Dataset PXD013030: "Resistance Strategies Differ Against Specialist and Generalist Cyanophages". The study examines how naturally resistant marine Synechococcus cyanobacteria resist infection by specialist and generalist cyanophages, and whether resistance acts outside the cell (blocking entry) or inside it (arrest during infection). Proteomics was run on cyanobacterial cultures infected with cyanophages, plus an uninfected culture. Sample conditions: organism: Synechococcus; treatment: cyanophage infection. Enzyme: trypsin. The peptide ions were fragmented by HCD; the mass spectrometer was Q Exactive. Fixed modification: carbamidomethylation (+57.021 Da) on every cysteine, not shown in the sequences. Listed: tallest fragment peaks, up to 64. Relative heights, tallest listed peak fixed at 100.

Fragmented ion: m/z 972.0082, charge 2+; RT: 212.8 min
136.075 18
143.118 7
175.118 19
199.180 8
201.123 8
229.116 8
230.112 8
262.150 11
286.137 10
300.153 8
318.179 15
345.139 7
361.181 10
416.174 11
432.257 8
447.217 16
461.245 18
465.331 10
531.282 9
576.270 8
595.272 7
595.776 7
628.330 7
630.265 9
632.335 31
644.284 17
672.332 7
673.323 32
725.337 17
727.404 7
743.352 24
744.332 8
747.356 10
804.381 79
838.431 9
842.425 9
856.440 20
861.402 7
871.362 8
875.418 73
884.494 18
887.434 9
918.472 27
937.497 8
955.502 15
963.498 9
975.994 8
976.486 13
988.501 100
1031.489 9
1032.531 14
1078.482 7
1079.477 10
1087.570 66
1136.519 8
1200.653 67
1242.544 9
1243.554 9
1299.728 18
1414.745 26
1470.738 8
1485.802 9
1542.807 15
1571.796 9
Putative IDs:
1. LDATGADVLVLAGDAEAVSR 99%
Modified residues: none
Molecular formula: C82H139N23O31
Precursor error: +0.6 ppm
Intensity explained: 64%
Cleavages seen: 16 of 19
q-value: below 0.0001
Precursor neutral mass: 1942.002 Da
Order not shown by the fragments: L1-D2, A15-E16, A17-V18
Labelled peaks: y(1)+ = 175.12, y(2)+ = 262.15, y(4)+ = 432.26, y(6)+ = 632.34, y(7)+ = 747.36, y(8)+ = 804.38, y(9)+ = 875.42, y(10)+ = 988.50, y(11)+ = 1087.57, y(12)+ = 1200.65, y(13)+ = 1299.73, y(14)+ = 1414.75, y(15)+ = 1485.80, y(16)+ = 1542.81, b(2)+ = 229.12, b(3)+ = 300.15, b(7)+ = 644.28, b(8)+ = 743.35, b(9)+ = 856.44, b(10)+ = 955.50, b(8)-H2O+ = 725.34, b(9)-H2O+ = 838.43, b(10)-H2O+ = 937.50, a(2)+ = 201.12, prec-NH3++ = 963.50, internal ATG = 230.11, internal ADV = 286.14, internal DATG = 345.14